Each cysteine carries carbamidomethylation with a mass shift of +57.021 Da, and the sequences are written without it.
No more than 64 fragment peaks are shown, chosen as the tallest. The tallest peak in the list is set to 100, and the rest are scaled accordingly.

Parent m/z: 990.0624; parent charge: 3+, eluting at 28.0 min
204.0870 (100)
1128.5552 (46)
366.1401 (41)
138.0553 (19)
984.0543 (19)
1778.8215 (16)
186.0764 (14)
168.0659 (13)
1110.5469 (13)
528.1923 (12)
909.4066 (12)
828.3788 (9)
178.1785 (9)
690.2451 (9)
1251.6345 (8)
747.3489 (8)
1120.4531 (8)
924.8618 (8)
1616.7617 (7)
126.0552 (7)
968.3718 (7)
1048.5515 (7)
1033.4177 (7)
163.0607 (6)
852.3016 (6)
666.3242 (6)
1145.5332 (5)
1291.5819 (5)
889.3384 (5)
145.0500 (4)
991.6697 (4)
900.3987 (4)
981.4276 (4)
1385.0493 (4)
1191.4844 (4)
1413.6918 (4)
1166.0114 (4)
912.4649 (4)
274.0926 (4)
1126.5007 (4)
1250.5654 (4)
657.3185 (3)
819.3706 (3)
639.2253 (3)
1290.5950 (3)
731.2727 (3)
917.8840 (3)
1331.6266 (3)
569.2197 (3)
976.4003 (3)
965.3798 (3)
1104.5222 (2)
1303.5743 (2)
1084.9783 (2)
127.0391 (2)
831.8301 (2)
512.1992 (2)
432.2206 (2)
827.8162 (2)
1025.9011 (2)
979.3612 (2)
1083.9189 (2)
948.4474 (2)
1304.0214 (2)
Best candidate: EKEKEEEEEEEDEDASGGDQDQEER (prob. 60%); none of these (prob. 40%)
Measured neutral mass: 2967.165 Da
What each peak is: 831.8301 is b13++ | 889.3384 is b14++ | 924.8618 is b15++ | 968.3718 is b16++ | 976.4003 is y8+ | 984.0543 is prec-H2O+++ | 1033.4177 is y9+ | 1120.4531 is y10+ | 1191.4844 is y11+

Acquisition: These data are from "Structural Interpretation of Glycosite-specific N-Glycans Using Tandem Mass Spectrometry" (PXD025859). Recorded for this sample: organism: Mus musculus; material: brain; treatment: untreated; extract: MAX glycopeptide enrichment. Proteins were cut into peptides with trypsin. Data were collected with HCD fragmentation on Orbitrap Fusion Lumos.